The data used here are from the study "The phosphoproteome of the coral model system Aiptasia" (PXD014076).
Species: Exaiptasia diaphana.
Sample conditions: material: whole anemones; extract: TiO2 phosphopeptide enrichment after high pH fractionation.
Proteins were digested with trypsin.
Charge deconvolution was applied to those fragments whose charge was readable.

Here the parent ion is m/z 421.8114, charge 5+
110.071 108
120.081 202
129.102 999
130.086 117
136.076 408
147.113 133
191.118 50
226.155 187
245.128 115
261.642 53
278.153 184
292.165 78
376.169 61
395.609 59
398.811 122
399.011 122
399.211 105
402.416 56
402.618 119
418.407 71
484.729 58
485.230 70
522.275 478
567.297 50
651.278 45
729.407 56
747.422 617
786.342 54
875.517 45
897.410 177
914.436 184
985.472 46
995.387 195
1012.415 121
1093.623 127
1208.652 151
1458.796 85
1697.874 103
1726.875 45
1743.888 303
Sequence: KYS(ph)TSHLDAFKPKPFMK (possible) or KYSTS(ph)HLDAFKPKPFMK (unlikely) or KYST(ph)SHLDAFKPKPFMK (unlikely)
Interpreted peaks (best match): y1 = 147.113, y2 = 278.153, y4 = 522.275, y4++ = 261.642, y6 = 747.422, y7 = 875.517, y9 = 1093.623, y10 = 1208.652, y12 = 1458.796, b2 = 292.165, b8 = 1012.415, y1-H2O = 129.102, y1-NH3 = 130.086, b8-NH3 = 995.387, b9-H3PO4 = 985.472, precursor-NH3^5 = 418.407, int. KP = 226.155, int. PF = 245.128, int. PFM = 376.169, Imm-H = 110.071, Imm-F = 120.081, Imm-Y = 136.076